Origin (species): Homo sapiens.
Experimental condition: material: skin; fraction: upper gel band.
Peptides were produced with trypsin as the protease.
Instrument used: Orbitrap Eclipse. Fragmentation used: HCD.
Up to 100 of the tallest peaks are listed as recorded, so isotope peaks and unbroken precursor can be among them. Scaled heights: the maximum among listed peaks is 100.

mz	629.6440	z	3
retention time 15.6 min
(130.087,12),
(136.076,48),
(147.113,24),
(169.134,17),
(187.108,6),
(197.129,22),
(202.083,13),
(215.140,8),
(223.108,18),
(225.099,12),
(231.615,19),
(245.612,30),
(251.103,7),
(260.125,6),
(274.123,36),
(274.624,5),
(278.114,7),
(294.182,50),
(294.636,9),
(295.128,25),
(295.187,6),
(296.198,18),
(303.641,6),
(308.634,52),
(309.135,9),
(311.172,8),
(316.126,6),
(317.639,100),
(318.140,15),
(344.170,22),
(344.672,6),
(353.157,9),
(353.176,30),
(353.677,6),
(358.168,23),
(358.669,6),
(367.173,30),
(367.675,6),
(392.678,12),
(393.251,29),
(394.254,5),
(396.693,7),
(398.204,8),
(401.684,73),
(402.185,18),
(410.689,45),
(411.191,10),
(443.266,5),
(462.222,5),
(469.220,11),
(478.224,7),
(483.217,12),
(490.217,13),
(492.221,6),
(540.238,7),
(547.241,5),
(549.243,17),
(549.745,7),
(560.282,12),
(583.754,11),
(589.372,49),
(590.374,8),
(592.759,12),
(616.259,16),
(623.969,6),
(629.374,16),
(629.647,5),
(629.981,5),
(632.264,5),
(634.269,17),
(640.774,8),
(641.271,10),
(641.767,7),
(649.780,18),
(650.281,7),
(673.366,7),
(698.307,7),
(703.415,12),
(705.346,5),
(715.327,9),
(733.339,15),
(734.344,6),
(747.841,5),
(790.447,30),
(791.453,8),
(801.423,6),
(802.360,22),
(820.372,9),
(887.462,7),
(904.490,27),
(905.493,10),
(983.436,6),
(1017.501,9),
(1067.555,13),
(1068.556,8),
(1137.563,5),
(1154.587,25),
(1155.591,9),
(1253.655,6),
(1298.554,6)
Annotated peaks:
- y1, 147.113
- y2, 294.182
- y3, 393.251
- y3++, 197.129
- y5, 589.372
- y6, 703.415
- y7, 790.447
- y8, 904.490
- y9, 1067.555
- y10, 1154.587
- y11, 1253.655
- b2, 225.099
- b3, 353.157
- b4, 490.217
- b4++, 245.612
- b5, 547.241
- b5++, 274.123
- b6, 634.269
- b6++, 317.639
- b7, 733.339
- b7++, 367.173
- b8, 820.372
- b8++, 410.689
- b9, 983.436
- b9++, 492.221
- b10++, 549.243
- b11++, 592.759
- b12, 1298.554
- b12++, 649.780
- b13++, 698.307
- b14++, 747.841
- y1-NH3, 130.087
- y8-NH3, 887.462
- y10-NH3, 1137.563
- b6-H2O, 616.259
- b6-H2O++, 308.634
- b7-H2O, 715.327
- b7-H2O++, 358.168
- b8-H2O, 802.360
- b8-H2O++, 401.684
- b9-H2O++, 483.217
- b10-H2O++, 540.238
- b11-H2O++, 583.754
- b12-H2O++, 640.774
- b12-NH3++, 641.271
- a4, 462.222
- a7, 705.346
- p-NH3+++, 623.969
- p+++, 629.647
- int SV, 187.108
- int NS, 202.083
- int SY-CO, 223.108
- int SY, 251.103
- int YN, 278.114
- int PVV, 296.198
- int NPV, 311.172
- int NSN, 316.126
- int SNPV, 398.204
- int PVVF, 443.266
- immonium Y, 136.076
- b5++ 13C, 274.624
- y2 13C, 295.187
- b6-H2O++ 13C, 309.135
- b6++ 13C, 318.140
- b7-H2O++ 13C, 358.669
- b7++ 13C, 367.675
- y3 13C, 394.254
- b8-H2O++ 13C, 402.185
- b8++ 13C, 411.191
- b10++ 13C, 549.745
- y5 13C, 590.374
- p+++ 13C, 629.981
- b12-NH3++ 13C, 641.767
- b12++ 13C, 650.281
- b7 13C, 734.344
- y7 13C, 791.453
- y8 13C, 905.493
- y9 13C, 1068.556
- y10 13C, 1155.591
Peptide: HSQHGSVSYNSNPVVFK
Chance of being right: 99%
Could also be: none close
Mods: none; Monoisotopic mass: 1885.9071 Da; Share of listed intensity explained: 84%; Bond coverage: 15 of 16; Source protein: Filaggrin (FLG, P20930); Protein positions: 3993-4009; Organism: Homo sapiens; Order not fixed by the main ion series: H1-S2
Looks chimeric with: ELSEQLGQAER [z=2] - y5 560.282, y6 673.366, y7 801.423, y9 1017.501